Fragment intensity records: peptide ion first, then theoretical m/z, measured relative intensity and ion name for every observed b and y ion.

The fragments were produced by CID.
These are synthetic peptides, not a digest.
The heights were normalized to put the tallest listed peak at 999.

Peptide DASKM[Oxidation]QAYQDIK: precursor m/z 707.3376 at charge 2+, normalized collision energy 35
[260.20,600] [y2]
[274.10,24] [b3]
[339.15,9] [b6 2+]
[375.22,162] [y3]
[402.20,56] [b4]
[456.20,12] [b8 2+]
[503.28,180] [y4]
[549.23,102] [b5]
[570.79,105] [y9 2+]
[577.74,100] [b10 2+]
[614.31,466] [y10 2+]
[634.28,52] [b11 2+]
[649.82,338] [y11 2+]
[666.35,442] [y5]
[677.29,119] [b6]
[737.38,163] [y6]
[748.33,100] [b7]
[865.44,252] [y7]
[911.39,152] [b8]
[1012.48,513] [y8]
[1039.45,181] [b9]
[1140.57,58] [y9]
[1154.48,999] [b10]
[1267.56,167] [b11]

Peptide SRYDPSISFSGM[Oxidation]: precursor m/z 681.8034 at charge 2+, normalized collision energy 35
[223.07,137] [y2]
[244.14,38] [b2]
[310.11,484] [y3]
[353.66,5] [b6 2+]
[407.20,77] [b3]
[410.20,20] [b7 2+]
[453.72,28] [b8 2+]
[457.18,178] [y4]
[522.23,999] [b4]
[544.21,774] [y5]
[570.77,51] [b10 2+]
[599.28,958] [b11 2+]
[619.28,113] [b5]
[638.29,64] [y11 2+]
[657.29,353] [y6]
[706.32,382] [b6]
[744.32,65] [y7]
[819.40,865] [b7]
[841.38,817] [y8]
[906.43,229] [b8]
[956.40,62] [y9]
[1053.50,967] [b9]
[1119.47,43] [y10]
[1140.53,266] [b10]
[1197.55,217] [b11]

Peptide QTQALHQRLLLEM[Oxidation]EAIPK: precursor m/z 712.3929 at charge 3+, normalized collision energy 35
[230.11,35] [b2]
[244.17,505] [y2]
[279.17,17] [y5 2+]
[340.18,65] [b6 2+]
[357.25,125] [y3]
[358.17,81] [b3]
[404.21,11] [b7 2+]
[417.21,18] [y7 2+]
[428.29,113] [y4]
[429.21,66] [b4]
[473.75,106] [y8 2+]
[482.26,68] [b8 2+]
[530.29,162] [y9 2+]
[538.80,72] [b9 2+]
[542.29,70] [b5]
[557.33,34] [y5]
[586.83,303] [y10 2+]
[595.34,154] [b10 2+]
[651.89,186] [b11 2+]
[679.35,181] [b6]
[704.36,460] [y6]
[728.91,203] [y12 2+]
[789.92,18] [b13 2+]
[797.44,382] [y13 2+]
[807.41,33] [b7]
[833.41,101] [y7]
[853.98,46] [y14 2+]
[854.45,161] [b14 2+]
[889.50,399] [y15 2+]
[889.96,399] [b15 2+]
[946.49,999] [y8]
[946.51,999] [b16 2+]
[953.53,196] [y16 2+]
[963.51,56] [b8]
[995.03,175] [b17 2+]
[1004.06,74] [y17 2+]
[1059.58,53] [y9]
[1076.60,16] [b9]
[1172.66,46] [y10]
[1302.76,9] [b11]
[1328.76,12] [y11]
[1431.81,10] [b12]
[1456.82,8] [y12]
[1706.96,2] [y14]

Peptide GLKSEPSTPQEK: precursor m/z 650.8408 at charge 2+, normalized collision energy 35
[276.16,21] [y2]
[299.21,48] [b3]
[345.18,20] [y6 2+]
[350.19,17] [b7 2+]
[386.24,67] [b4]
[393.70,3] [y7 2+]
[400.71,2] [b8 2+]
[404.21,17] [y3]
[449.24,4] [b9 2+]
[458.22,4] [y8 2+]
[501.27,427] [y4]
[513.27,15] [b10 2+]
[515.28,409] [b5]
[565.79,322] [y10 2+]
[577.79,36] [b11 2+]
[602.31,168] [y5]
[612.34,55] [b6]
[622.33,44] [y11 2+]
[689.35,37] [y6]
[699.37,25] [b7]
[786.40,999] [y7]
[800.41,236] [b8]
[897.47,98] [b9]
[915.44,121] [y8]
[1002.47,497] [y9]
[1025.53,59] [b10]
[1130.57,17] [y10]
[1154.57,119] [b11]

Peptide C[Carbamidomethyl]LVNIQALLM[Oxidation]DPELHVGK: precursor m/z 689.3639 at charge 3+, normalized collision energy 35
[204.13,7] [y2]
[274.12,62] [b2]
[277.18,3] [y5 2+]
[303.20,10] [y3]
[373.19,87] [b3]
[390.22,86] [y7 2+]
[440.26,28] [y4]
[447.74,14] [y8 2+]
[487.23,27] [b4]
[521.26,22] [y9 2+]
[553.35,31] [y5]
[577.80,23] [y10 2+]
[600.32,39] [b5]
[634.34,31] [y11 2+]
[669.86,100] [y12 2+]
[682.39,7] [y6]
[728.38,30] [b6]
[733.89,82] [y13 2+]
[779.44,96] [y7]
[790.43,90] [y14 2+]
[799.41,33] [b7]
[847.45,507] [y15 2+]
[882.44,39] [b15 2+]
[894.47,103] [y8]
[896.98,999] [y16 2+]
[912.50,47] [b8]
[931.98,27] [b16 2+]
[953.53,42] [y17 2+]
[960.49,12] [b17 2+]
[1025.58,15] [b9]
[1041.50,75] [y9]
[1154.59,32] [y10]
[1172.62,3] [b10]
[1267.67,7] [y11]
[1287.64,17] [b11]
[1338.71,2] [y12]
[1384.70,2] [b12]
[1466.77,2] [y13]
[1513.74,1] [b13]

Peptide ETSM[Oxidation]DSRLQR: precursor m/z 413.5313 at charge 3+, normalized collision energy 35
[152.09,9] [y2 2+]
[175.12,108] [y1]
[208.63,19] [y3 2+]
[231.10,10] [b2]
[286.68,121] [y4 2+]
[303.18,83] [y2]
[318.13,63] [b3]
[330.20,999] [y5 2+]
[387.71,591] [y6 2+]
[412.17,5] [b7 2+]
[416.26,37] [y3]
[461.23,328] [y7 2+]
[468.71,35] [b8 2+]
[504.75,239] [y8 2+]
[532.74,51] [b9 2+]
[555.27,54] [y9 2+]
[580.19,74] [b5]
[659.39,7] [y5]
[667.22,11] [b6]
[774.42,2] [y6]

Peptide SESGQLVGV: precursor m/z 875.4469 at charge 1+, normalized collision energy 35
[274.18,1] [y3]
[304.11,5] [b3]
[361.14,4] [b4]
[387.26,14] [y4]
[489.19,59] [b5]
[515.32,18] [y5]
[572.34,31] [y6]
[602.28,233] [b6]
[659.37,96] [y7]
[701.35,999] [b7]
[758.37,154] [b8]

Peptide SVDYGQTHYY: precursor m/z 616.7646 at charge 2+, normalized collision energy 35
[182.08,16] [y1]
[187.11,111] [b2]
[302.13,250] [b3]
[345.14,70] [y2]
[356.16,2] [y5 2+]
[384.67,2] [y6 2+]
[444.70,5] [b8 2+]
[465.20,113] [b4]
[466.20,32] [y7 2+]
[482.20,95] [y3]
[522.22,54] [b5]
[523.71,294] [y8 2+]
[526.23,87] [b9 2+]
[573.25,27] [y9 2+]
[583.25,180] [y4]
[650.28,55] [b6]
[711.31,95] [y5]
[751.33,62] [b7]
[768.33,539] [y6]
[888.38,92] [b8]
[931.39,337] [y7]
[1046.42,999] [y8]
[1051.45,108] [b9]
[1145.49,1] [y9]

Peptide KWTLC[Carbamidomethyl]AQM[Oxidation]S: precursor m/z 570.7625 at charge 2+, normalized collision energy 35
[253.09,200] [y2]
[265.16,1] [b4 2+]
[315.18,76] [b2]
[345.18,15] [b5 2+]
[381.14,117] [y3]
[416.23,129] [b3]
[444.72,67] [b7 2+]
[452.18,239] [y4]
[518.24,999] [b8 2+]
[529.31,413] [b4]
[612.21,329] [y5]
[689.34,376] [b5]
[725.30,179] [y6]
[760.38,255] [b6]
[826.34,101] [y7]
[888.44,472] [b7]
[1012.42,24] [y8]
[1035.47,14] [b8]

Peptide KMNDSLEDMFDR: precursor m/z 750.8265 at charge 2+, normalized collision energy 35
[260.14,60] [b2]
[290.15,27] [y2]
[345.17,9] [b6 2+]
[374.19,36] [b3]
[437.21,91] [y3]
[463.21,19] [y7 2+]
[467.20,8] [b8 2+]
[489.21,409] [b4]
[506.72,36] [y8 2+]
[564.24,17] [y9 2+]
[568.25,921] [y4]
[576.24,50] [b5]
[606.26,15] [b10 2+]
[621.26,26] [y10 2+]
[663.77,22] [b11 2+]
[683.28,357] [y5]
[686.78,98] [y11 2+]
[689.33,121] [b6]
[812.32,333] [y6]
[818.37,137] [b7]
[925.41,268] [y7]
[933.40,581] [b8]
[1012.44,999] [y8]
[1064.44,67] [b9]
[1127.47,212] [y9]
[1211.51,51] [b10]
[1241.51,592] [y10]
[1326.53,294] [b11]
[1372.55,529] [y11]

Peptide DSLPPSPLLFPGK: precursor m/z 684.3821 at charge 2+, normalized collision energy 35
[203.07,1] [b2]
[204.13,1] [y2]
[301.19,40] [y3]
[316.15,8] [b3]
[386.24,1] [y7 2+]
[413.20,7] [b4]
[448.26,32] [y4]
[478.28,1] [y9 2+]
[510.26,1] [b5]
[526.81,999] [y10 2+]
[561.34,3] [y5]
[583.35,48] [y11 2+]
[597.29,5] [b6]
[626.87,1] [y12 2+]
[674.42,1] [y6]
[771.48,11] [y7]
[807.42,3] [b8]
[858.51,1] [y8]
[920.51,33] [b9]
[955.56,27] [y9]
[1052.61,112] [y10]
[1067.58,64] [b10]
[1164.63,1] [b11]
[1165.70,1] [y11]
[1221.65,1] [b12]

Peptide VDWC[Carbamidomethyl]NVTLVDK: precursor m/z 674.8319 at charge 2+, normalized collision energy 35
[215.10,13] [b2]
[262.14,151] [y2]
[288.17,1] [y5 2+]
[361.21,116] [y3]
[401.18,51] [b3]
[474.29,100] [y4]
[561.21,102] [b4]
[567.78,999] [y9 2+]
[575.34,329] [y5]
[625.30,81] [y10 2+]
[774.32,141] [b6]
[788.45,335] [y7]
[875.37,35] [b7]
[948.48,320] [y8]
[988.46,93] [b8]
[1087.52,166] [b9]
[1134.56,84] [y9]
[1202.55,42] [b10]
[1249.59,29] [y10]